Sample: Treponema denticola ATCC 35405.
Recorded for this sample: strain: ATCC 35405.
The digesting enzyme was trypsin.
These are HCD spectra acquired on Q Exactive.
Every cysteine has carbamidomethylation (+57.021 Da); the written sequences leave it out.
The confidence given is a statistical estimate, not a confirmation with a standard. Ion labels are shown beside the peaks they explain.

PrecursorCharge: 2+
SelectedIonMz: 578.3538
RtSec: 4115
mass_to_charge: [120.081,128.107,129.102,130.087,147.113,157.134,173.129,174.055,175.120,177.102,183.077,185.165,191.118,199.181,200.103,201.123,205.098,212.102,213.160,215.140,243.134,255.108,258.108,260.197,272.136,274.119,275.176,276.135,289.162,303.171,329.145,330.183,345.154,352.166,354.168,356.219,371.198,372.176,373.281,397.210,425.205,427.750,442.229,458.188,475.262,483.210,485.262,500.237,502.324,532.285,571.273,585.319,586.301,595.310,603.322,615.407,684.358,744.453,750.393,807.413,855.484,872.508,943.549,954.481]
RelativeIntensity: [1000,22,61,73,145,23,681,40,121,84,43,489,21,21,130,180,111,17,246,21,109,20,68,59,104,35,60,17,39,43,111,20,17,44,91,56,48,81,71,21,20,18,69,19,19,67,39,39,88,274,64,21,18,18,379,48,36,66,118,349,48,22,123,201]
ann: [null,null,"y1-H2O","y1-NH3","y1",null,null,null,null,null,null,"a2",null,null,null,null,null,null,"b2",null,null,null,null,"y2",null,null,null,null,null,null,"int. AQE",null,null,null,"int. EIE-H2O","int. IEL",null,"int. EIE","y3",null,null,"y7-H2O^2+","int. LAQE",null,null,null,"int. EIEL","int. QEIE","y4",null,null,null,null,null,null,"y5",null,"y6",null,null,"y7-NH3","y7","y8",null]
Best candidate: VLAQEIELIK
Confidence in the match: very strong, 99%
Modified residues: none
Elemental formula: C53H94N12O16
Monoisotopic mass: 1154.6911 Da
Precursor mass error: +1.7 ppm
Matched intensity: 30%
Taxon: Treponema denticola
Order taken from the database: V1-L2